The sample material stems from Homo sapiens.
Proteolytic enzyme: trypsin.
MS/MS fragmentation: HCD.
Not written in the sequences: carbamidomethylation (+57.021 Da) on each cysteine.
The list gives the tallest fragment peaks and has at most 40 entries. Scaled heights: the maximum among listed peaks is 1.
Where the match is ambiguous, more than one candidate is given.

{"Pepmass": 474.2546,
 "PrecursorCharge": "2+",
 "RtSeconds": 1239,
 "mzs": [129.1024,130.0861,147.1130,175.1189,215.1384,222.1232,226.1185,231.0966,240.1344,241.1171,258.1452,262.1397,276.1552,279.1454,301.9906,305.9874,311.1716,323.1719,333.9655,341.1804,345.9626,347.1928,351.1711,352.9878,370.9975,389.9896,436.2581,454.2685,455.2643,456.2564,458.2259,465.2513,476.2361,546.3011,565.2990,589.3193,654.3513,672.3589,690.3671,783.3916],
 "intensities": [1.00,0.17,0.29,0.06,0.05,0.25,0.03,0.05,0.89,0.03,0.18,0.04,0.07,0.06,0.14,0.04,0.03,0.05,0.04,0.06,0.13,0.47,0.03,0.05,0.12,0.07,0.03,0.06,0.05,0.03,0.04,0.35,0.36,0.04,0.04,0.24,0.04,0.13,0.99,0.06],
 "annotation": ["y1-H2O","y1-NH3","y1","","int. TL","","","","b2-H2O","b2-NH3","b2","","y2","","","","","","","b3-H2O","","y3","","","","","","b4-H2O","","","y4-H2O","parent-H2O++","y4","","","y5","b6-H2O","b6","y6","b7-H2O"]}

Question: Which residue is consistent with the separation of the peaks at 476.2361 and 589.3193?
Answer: The spacing of 113.0832 matches leucine or isoleucine (L/I), whose residue mass is 113.0841.

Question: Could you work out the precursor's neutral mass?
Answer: 946.495 Da, where the mass equals 2 times (m/z − 1.00728).

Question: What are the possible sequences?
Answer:
  EKTLEAEK (confidence 99%)

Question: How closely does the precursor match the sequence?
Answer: The calculated m/z comes out at 474.2558, for an error of -2.6 ppm.

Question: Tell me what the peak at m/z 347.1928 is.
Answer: The peak at m/z 347.1928 comes from y3, that is, the last 3 residues (AEK), charge 1+.

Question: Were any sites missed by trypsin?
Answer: It contains 1, located after K2.

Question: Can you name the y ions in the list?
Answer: y1, y2, y3, y4, y5 and y6.